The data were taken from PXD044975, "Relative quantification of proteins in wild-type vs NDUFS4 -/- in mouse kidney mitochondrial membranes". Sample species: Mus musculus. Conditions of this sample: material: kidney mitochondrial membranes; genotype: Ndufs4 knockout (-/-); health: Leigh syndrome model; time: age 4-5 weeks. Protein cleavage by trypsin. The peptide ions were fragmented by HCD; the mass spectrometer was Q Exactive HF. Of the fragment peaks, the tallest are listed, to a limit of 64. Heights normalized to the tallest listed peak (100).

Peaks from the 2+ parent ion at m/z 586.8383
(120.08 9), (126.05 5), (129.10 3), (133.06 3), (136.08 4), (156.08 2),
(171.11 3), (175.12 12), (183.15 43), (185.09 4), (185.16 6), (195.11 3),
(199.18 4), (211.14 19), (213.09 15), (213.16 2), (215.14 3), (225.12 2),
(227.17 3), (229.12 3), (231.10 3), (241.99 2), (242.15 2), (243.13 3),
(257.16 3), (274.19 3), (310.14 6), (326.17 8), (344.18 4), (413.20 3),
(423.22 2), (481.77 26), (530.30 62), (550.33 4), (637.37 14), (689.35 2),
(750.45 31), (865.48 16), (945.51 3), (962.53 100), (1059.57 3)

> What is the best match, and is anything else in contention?
LPPDLSYIVR
Reliability: 99%
Other contenders: n/a

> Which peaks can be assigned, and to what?
y1 +R (175.12) | y2 +V (274.19) | y4 +YI (550.33) | y5 +S (637.37) | y6 +L (750.45) | y7 +D (865.48) | y8 +P (962.53) | y8++ (481.77) | y9++ +P (530.30) | b2 +LP (211.14) | b4 +PD (423.22) | y2-NH3 (257.16) | a2 (183.15) | internal-PD-CO (185.09) | internal-IV-CO (185.16) | internal-PP (195.11) | internal-PD (213.09) | internal-IV (213.16) | internal-DL (229.12) | internal-PPD (310.14) | internal-PDL (326.17) | internal-PDLS (413.20) | internal-PDLSYI (689.35) | Imm-Y (136.08)

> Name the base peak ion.
m/z: 962.53 | Ion: y8 | Description: the last 8 residues (PDLSYIVR), charge 1+

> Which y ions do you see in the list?
y1, y2, y4, y5, y6, y7, y8 and y9.

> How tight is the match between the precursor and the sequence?
Error in ppm: +1.7 (calculated m/z 586.8373).

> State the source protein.
Cytochrome c1, heme protein, mitochondrial (Cyc1, Q9D0M3), residues 193 to 202.